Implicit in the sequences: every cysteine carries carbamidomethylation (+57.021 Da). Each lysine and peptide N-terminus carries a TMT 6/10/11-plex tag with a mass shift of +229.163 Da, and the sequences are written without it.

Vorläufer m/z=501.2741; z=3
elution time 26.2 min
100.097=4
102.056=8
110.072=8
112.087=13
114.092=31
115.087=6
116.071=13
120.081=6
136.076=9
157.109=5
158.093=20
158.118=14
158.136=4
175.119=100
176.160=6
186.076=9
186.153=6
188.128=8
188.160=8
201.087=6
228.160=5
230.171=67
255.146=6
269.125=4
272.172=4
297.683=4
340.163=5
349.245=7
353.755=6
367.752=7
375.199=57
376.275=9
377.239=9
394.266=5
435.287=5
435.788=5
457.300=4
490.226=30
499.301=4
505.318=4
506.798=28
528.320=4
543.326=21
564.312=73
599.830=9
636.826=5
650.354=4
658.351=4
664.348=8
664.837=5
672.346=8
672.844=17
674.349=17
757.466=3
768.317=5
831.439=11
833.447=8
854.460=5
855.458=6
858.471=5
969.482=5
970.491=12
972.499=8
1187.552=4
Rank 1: FKYDDAER (high, 99%)
Elemental formula: C62[13C]8H106N14[15N]2O20
Matched intensity: 58%
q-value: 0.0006
Source protein: Elongation factor 1-delta (Eef1d, P57776)
Protein's organism: Mus musculus
Measured neutral mass: 1500.800 Da
Residues the ladder does not order: Y3-D4
Fragment ions: immonium E = 102.056, immonium R-NH3 = 112.087, immonium F = 120.081, immonium Y = 136.076, y1-H2O = 157.109, y1-NH3 = 158.093, y1 = 175.119, internal AE = 201.087, tag ion = 230.171, a1 = 349.245, b2(2+) = 367.752, y3 = 375.199, b1 = 377.239, y4 = 490.226, b4(2+) = 506.798, b5(2+) = 564.312, b6(2+) = 599.830, b7(2+) = 664.348, y6 = 768.317

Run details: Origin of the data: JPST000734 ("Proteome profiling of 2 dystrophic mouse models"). The sample originates from Mus musculus. Sample conditions: strain: C57BL/6 background; material: tibialis anterior muscle; health: mixed: healthy and Duchenne muscular dystrophy models; time: 80 weeks of age; multiplexed genotypes: wild type, mdx, mdx52 (3 mice each); fraction: IEF fraction 56. Protease for the digest: trypsin. Spectra were recorded on Q Exactive using HCD fragmentation.